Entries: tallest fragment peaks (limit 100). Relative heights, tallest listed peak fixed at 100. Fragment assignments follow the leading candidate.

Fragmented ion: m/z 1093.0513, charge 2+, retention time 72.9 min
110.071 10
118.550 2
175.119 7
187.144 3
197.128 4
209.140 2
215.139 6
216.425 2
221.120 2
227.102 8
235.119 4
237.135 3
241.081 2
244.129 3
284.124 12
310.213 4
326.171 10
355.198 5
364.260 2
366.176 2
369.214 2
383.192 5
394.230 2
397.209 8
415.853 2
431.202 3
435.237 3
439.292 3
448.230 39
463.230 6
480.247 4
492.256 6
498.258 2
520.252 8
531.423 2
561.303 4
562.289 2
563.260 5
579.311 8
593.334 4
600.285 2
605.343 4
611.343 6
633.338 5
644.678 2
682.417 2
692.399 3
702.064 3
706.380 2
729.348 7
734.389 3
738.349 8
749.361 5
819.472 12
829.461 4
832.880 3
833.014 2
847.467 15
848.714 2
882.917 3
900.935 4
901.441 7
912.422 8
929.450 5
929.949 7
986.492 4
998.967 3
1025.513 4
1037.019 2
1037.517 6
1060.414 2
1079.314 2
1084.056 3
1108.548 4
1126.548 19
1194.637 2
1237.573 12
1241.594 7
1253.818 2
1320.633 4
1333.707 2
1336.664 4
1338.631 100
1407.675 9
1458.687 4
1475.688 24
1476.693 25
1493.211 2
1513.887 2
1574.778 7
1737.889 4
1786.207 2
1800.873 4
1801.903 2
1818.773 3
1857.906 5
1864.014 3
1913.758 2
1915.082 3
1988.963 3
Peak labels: 175.12 -> y_1 | 448.23 -> y_3 | 563.26 -> y_4 | 749.36 -> y_6 | 912.42 -> y_7 | 1025.51 -> y_8 | 1126.55 -> y_9 | 1241.59 -> y_10 | 1338.63 -> y_11 | 1475.69 -> y_12 | 738.35 -> y_12²⁺ | 1574.78 -> y_13 | 1800.87 -> y_15 | 900.94 -> y_15²⁺ | 1857.91 -> y_16 | 929.45 -> y_16²⁺ | 215.14 -> b_2 | 611.34 -> b_6 | 847.47 -> b_8 | 1737.89 -> b_16 | 431.20 -> y_3-NH3 | 1108.55 -> y_9-H2O | 1320.63 -> y_11-H2O | 1458.69 -> y_12-NH3 | 729.35 -> y_12-H2O²⁺ | 197.13 -> b_2-H2O | 310.21 -> b_3-H2O | 593.33 -> b_6-H2O | 692.40 -> b_7-H2O | 829.46 -> b_8-H2O | 187.14 -> a_2 | 819.47 -> a_8 | 1084.06 -> p-H2O²⁺ | 209.14 -> internal VH-CO | 227.10 -> internal PE | 235.12 -> internal HP | 237.14 -> internal VH | 284.12 -> internal GPE | 326.17 -> internal PEV | 366.18 -> internal EVH | 369.21 -> internal TLGP | 383.19 -> internal GPEV | 397.21 -> internal LGPE | 463.23 -> internal PEVH | 110.07 -> immonium H | 901.44 -> y_15²⁺ iso1 | 929.95 -> y_16²⁺ iso1 | 1476.69 -> y_12 iso1
Possible peptides:
- LTLGPEVHPDTIYSVDWSR	99%
Formula: C99H149N25O31 | Calculated monoisotopic mass: 2184.0851 Da | Matched intensity: 72% | Bonds covered: 14 of 18 | Taxon: Homo sapiens | Measured neutral mass: 2184.088 Da

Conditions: Sample origin: Homo sapiens. Sample details: clinical group: histologically normal; time: adult; material: CD8+ T cells; extract: SDS-PAGE gel protein fractionation; method: gel fractionation, LTQ Orbitrap Elite; fraction: 14. Precursor fragmentation: HCD.